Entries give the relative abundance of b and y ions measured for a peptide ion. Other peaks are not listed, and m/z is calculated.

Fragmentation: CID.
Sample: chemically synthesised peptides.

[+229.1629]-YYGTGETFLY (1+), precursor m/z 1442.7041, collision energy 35
556.297 100 b2
613.318 70 b3
714.366 100 b4
771.387 80 b5
900.430 410 b6
1001.478 360 b7
1050.478 40 y9
1148.546 669 b8
1261.630 999 b9

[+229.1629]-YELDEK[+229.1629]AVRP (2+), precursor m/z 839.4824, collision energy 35
272.172 10 y2
371.240 20 y3
393.234 80 b1
400.271 10 y5++
442.277 20 y4
464.793 120 y6++
522.276 200 b2
578.848 70 y8++
618.847 30 b6++
635.360 60 b3
643.369 30 y9++
654.366 120 b7++
703.900 160 b8++
750.387 829 b4
781.951 999 b9++
799.535 270 y5
879.430 170 b5
928.578 649 y6
1043.605 90 y7
1156.689 130 y8
1236.688 40 b6
1285.731 80 y9
1307.725 30 b7
1406.793 50 b8

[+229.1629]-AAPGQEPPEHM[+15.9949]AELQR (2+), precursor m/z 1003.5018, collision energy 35
301.207 120 b1
372.244 410 b2
416.262 70 y3
526.319 40 b4
545.304 20 y4
612.296 30 y10++
616.341 60 y5
654.377 170 b5
763.377 50 y6
769.357 30 y13++
783.420 999 b6
795.875 30 b13++
817.883 210 y14++
852.417 10 b14++
853.402 120 y15++
880.473 50 b7
900.436 160 y7
916.446 30 b15++
977.525 10 b8
1029.478 20 y8
1106.568 200 b9
1126.531 20 y9
1223.584 649 y10
1243.627 60 b10
1352.626 40 y11
1390.662 20 b11
1480.685 10 y12
1590.742 20 b13
1634.759 270 y14
1703.826 20 b14
1705.796 30 y15
1831.885 20 b15

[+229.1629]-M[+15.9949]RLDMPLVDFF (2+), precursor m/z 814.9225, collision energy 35
313.155 20 y2
446.733 10 b5++
551.801 100 b7++
601.335 160 b8++
626.823 709 y10++
658.849 999 b9++
732.383 320 b10++
737.387 50 y6
892.458 80 b5
1102.595 30 b7
1201.663 30 b8
1252.639 20 y10
1316.690 20 b9

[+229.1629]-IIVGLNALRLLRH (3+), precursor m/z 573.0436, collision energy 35
555.407 272 b3
612.428 91 b4
687.938 182 y12++
703.476 182 b11++
725.512 91 b5
781.527 999 b12++

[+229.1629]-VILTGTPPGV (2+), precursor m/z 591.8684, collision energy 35
272.160 50 y3
369.213 929 y4
470.261 10 y5
527.282 20 y6
555.407 20 b3
628.330 10 y7
656.454 20 b4
713.476 10 b5
814.524 999 b6

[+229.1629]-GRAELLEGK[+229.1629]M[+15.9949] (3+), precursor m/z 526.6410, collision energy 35
166.053 30 y1
222.150 50 b2++
257.669 20 b3++
290.670 10 y3++
322.190 270 b4++
355.191 20 y4++
378.732 110 b5++
435.274 200 b6++
443.293 30 b2
468.275 10 y6++
499.795 999 b7++
514.330 20 b3
580.333 240 y3
643.372 50 b4
646.366 20 y9++
706.935 120 b9++
709.375 130 y4
756.457 10 b5
822.459 50 y5
869.541 30 b6
935.543 40 y6
998.583 20 b7

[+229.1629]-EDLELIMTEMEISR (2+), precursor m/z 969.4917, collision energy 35
359.213 190 b1
375.235 130 y3
474.240 999 b2
504.278 30 y4
587.324 270 b3
635.318 390 y5
716.366 929 b4
764.361 120 y6
829.450 969 b5
865.408 310 y7
942.535 869 b6
996.449 629 y8
1073.575 320 b7
1109.533 569 y9
1174.623 110 b8
1222.617 659 y10
1303.665 170 b9
1351.660 350 y11
1434.706 80 b10
1464.744 809 y12
1563.748 180 b11
1579.771 260 y13
1676.832 40 b12
1763.865 60 b13

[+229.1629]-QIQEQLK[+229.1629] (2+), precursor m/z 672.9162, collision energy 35
358.229 999 b1
376.276 799 y1
471.313 466 b2
489.360 333 y2
599.371 733 b3
617.418 799 y3
728.414 533 b4
746.461 400 y4
856.473 599 b5
874.520 666 y5
969.557 333 b6
987.604 866 y6

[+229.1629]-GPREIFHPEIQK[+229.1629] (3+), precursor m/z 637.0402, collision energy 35
270.676 20 b3++
287.192 20 b1
309.213 30 y3++
335.198 40 b4++
376.276 440 y1
391.740 40 b5++
422.260 819 y5++
465.274 120 b6++
490.790 80 y6++
504.334 589 y2
533.803 969 b7++
540.346 30 b3
564.324 20 y7++
582.330 210 b8++
617.418 999 y3
620.866 90 y8++
646.851 390 b9++
669.388 80 b4
685.388 50 y9++
703.393 280 b10++
746.461 230 y4
763.438 10 y10++
767.422 130 b11++
782.472 50 b5
811.964 60 y11++
843.514 879 y5
929.541 200 b6
980.573 30 y6
1066.599 989 b7

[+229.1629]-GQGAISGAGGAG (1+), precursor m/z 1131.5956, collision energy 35
415.250 170 b2
472.272 280 b3
476.210 10 y7
543.309 819 b4
656.393 999 b5
743.425 599 b6
800.446 519 b7
845.411 10 y11
871.484 939 b8
928.505 559 b9
985.526 699 b10
1056.564 959 b11